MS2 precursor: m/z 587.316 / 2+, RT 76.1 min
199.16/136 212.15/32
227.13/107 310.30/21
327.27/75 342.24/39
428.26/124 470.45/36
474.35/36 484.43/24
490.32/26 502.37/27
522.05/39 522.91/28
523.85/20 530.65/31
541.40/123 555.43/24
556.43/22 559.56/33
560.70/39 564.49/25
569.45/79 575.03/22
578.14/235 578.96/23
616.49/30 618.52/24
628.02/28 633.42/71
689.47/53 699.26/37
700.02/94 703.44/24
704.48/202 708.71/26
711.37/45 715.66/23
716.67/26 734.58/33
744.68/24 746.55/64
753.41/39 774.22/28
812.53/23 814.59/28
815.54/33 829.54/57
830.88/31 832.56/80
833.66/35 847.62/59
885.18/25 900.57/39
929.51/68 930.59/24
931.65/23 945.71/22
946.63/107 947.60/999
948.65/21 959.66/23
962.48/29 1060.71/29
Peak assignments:
- y3 +QDR[Label:13C(6)15N(4)], 428.26
- y7, 832.56
- y8 +D, 947.60
- y9 +L, 1060.71
- b2 +LL, 227.13
- b3 +D, 342.24
- b7, 746.55
- y7-NH3, 815.54
- y8-H2O, 929.51
- a2, 199.16
- y7 isotope, 833.66
- y8 isotope, 948.65
Proposed peptides:
1) LLDHVAPQDR[Label:13C(6)15N(4)] 85%
Modified residues: a heavy SILAC label on R10
Calculated mass: 1172.6177 Da
Bonds covered: 4 of 9
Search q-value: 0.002
Protein match: Diguanylate cyclase (CV021_09230, A0A7Z1SC69)
Observed mass: 1172.617 Da
Order taken from the database: H4-P7, Q8-R10

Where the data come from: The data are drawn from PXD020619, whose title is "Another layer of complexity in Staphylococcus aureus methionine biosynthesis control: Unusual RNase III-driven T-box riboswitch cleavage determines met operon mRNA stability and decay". The sample was obtained from Staphylococcus aureus subsp. aureus str. Newman. The peptides come from proteins digested with trypsin. Fragmentation = CID. MS2 resolution: low (0.5 m/z tolerance).